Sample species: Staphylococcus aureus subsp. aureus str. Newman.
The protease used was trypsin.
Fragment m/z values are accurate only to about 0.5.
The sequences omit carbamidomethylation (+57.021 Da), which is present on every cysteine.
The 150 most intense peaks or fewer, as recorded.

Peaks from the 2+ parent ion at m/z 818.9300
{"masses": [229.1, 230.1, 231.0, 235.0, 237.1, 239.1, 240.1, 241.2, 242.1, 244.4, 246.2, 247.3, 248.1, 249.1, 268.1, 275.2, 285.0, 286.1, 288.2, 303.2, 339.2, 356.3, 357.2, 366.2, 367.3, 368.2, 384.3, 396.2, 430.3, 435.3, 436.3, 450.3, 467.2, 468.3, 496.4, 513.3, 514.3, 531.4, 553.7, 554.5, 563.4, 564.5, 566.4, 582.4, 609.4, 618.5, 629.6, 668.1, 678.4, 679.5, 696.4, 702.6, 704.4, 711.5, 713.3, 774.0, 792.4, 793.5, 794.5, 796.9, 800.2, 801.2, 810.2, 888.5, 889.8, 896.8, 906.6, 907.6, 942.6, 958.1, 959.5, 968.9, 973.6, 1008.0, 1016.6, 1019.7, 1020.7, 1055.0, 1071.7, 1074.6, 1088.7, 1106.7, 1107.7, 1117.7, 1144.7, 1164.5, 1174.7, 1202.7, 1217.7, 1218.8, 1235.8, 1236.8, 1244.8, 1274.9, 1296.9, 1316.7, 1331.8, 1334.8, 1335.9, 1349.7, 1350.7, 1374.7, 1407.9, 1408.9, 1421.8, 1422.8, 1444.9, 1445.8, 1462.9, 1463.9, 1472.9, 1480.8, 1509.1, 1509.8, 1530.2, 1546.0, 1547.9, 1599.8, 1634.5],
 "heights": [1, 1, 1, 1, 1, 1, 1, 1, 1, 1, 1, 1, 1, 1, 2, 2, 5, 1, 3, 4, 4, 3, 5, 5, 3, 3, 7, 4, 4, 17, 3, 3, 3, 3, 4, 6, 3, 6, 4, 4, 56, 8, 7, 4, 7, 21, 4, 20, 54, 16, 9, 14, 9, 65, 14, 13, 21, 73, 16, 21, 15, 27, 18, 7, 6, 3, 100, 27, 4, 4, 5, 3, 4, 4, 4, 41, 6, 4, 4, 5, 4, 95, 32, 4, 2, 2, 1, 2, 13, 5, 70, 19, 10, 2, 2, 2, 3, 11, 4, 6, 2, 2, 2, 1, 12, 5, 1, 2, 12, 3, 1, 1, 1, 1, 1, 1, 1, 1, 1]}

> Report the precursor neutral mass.
That works out to 1635.845 Da: (m/z − 1.00728) × 2.

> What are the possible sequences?
TNSVESLLDDKFIR [confident]

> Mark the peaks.
288.2 [y2], 435.3 [y3], 563.4 [y4], 678.4 [y5], 793.5 [y6], 906.6 [y7], 1019.7 [y8], 1106.7 [y9], 1235.8 [y10], 1334.8 [y11], 668.1 [y11^2], 1421.8 [y12], 711.5 [y12^2], 303.2 [b3], 531.4 [b5], 959.5 [b9], 1074.6 [b10], 1349.7 [b12], 1462.9 [b13], 888.5 [y7-18], 1088.7 [y9-18], 1217.7 [y10-18], 702.6 [y12-18^2], 384.3 [b4-18], 513.3 [b5-18], 713.3 [b7-18], 942.6 [b9-17], 1331.8 [b12-18], 618.5 [b6 or y10^2], 810.2 [prec-18^2], 436.3 [y3+i], 564.5 [y4+i], 679.5 [y5+i], 794.5 [y6+i], 907.6 [y7+i], 1020.7 [y8+i], 1107.7 [y9+i], 1236.8 [y10+i], 1335.9 [y11+i], 1350.7 [b12+i], 1422.8 [y12+i], 1463.9 [b13+i]

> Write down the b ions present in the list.
b3, b5, b9, b10, b12 and b13.

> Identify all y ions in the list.
y2, y3, y4, y5, y6, y7, y8, y9, y10, y11 and y12.

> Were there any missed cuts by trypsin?
1 found, after K11.

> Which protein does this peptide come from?
Probable glycine dehydrogenase (decarboxylating) subunit 2 (gcvPB, A6QH79), residues 29 to 42.